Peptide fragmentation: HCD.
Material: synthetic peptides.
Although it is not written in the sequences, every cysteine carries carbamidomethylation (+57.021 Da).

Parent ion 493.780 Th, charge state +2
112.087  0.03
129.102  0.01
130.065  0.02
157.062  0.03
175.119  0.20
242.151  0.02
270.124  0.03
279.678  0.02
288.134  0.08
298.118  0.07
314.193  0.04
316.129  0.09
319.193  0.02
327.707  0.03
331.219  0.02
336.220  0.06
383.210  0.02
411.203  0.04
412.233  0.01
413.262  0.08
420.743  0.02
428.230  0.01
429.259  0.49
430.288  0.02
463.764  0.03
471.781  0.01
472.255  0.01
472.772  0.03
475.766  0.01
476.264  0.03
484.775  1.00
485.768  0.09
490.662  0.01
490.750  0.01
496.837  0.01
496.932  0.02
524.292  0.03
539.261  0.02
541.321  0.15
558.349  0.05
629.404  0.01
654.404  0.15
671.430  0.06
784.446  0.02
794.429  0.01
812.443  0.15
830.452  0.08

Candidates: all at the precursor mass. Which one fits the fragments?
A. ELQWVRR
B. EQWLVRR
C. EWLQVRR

It is C, EWLQVRR.

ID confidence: confident
Ions assigned:
ion	m/z
immonium R-NH3	112.087
y1	175.119
internal LQ	242.151
y4^2+	279.678
a2	288.134
b2-H2O	298.118
y2-NH3	314.193
b2	316.129
y5-NH3^2+	327.707
y2	331.219
y5^2+	336.220
b3-H2O	411.203
y3-NH3	413.262
y6-NH3^2+	420.743
internal WLQ	428.230
y6^2+	429.259
y3	430.288
precursor-H2O^2+	484.775
b4-H2O	539.261
y4-NH3	541.321
y4	558.349
y5-NH3	654.404
y5	671.430
a6	784.446
b6-H2O	794.429
b6	812.443